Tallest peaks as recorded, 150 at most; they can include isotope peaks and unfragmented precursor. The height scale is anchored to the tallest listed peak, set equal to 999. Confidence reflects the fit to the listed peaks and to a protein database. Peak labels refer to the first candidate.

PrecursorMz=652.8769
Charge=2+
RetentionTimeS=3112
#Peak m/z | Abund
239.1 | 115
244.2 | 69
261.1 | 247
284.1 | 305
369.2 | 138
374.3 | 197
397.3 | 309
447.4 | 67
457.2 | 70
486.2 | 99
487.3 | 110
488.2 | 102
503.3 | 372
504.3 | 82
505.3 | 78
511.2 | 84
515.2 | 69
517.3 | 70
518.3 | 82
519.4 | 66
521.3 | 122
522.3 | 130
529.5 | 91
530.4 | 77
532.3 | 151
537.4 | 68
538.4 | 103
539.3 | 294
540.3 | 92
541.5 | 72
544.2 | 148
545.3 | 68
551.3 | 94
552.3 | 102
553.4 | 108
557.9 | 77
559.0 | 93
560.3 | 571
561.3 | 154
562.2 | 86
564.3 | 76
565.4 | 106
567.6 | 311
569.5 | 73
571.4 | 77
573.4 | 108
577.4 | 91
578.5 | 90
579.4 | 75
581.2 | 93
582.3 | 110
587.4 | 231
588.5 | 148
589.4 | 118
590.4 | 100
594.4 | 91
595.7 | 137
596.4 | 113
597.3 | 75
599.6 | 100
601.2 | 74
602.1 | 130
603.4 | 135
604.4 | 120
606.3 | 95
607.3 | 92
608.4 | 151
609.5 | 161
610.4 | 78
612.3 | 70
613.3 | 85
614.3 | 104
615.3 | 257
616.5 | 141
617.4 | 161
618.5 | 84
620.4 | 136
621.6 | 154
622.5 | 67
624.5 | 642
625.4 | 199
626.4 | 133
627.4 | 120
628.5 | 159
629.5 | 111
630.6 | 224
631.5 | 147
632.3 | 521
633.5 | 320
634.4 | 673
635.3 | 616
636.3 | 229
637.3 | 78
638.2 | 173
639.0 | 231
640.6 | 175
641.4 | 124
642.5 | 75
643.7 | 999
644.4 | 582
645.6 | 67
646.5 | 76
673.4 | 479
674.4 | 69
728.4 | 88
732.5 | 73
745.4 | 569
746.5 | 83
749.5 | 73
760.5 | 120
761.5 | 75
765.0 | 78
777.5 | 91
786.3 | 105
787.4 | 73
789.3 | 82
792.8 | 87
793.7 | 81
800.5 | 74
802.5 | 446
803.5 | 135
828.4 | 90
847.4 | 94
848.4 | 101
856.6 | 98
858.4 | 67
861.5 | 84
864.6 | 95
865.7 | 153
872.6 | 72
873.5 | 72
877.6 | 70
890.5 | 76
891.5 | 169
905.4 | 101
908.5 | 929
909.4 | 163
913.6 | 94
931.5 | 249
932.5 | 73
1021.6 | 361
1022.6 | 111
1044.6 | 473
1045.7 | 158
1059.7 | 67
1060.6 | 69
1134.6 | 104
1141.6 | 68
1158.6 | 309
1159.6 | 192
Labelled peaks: 244.2 (y2-NH3+), 261.1 (y2+), 284.1 (b3+), 374.3 (y3+), 397.3 (b4+), 486.2 (y4-NH3+), 503.3 (y4+), 504.3 (y4+ isotope), 560.3 (b5+), 561.3 (b5+ isotope), 614.3 (y5-H2O+), 615.3 (y5-NH3+ or y10-H2O++), 624.5 (y10++), 632.3 (y5+), 643.7 (prec-H2O++), 673.4 (b6+), 674.4 (b6+ isotope), 745.4 (y6+), 746.5 (y6+ isotope), 802.5 (b7+), 803.5 (b7+ isotope), 890.5 (y7-H2O+), 908.5 (y7+), 909.4 (y7+ isotope), 931.5 (b8+), 932.5 (b8+ isotope), 1021.6 (y8+), 1022.6 (y8+ isotope), 1044.6 (b9+), 1045.7 (b9+ isotope), 1134.6 (y9+), 1141.6 (b10-NH3+), 1158.6 (b10+), 1159.6 (b10+ isotope)
Proposed peptide: GLLLYLEELNK
Conf.: confident, 99%
PTMs: none
Chemical formula: C61H101N13O18
Theoretical neutral mass: 1303.7388 Da
Precursor mass error: +0.4 ppm
Share of listed intensity explained: 41%
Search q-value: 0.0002
Observed mass: 1303.739 Da
Specificity: one end was not made by the enzyme
Order not fixed by the main ion series: none

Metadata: Conditions of this sample: run type: standard; material: synthetic tryptic peptide pool. Which instrument and fragmentation? Orbitrap Fusion ETD and CID. Expect fragment mass errors of up to 0.5 m/z. Source: synthetic peptides.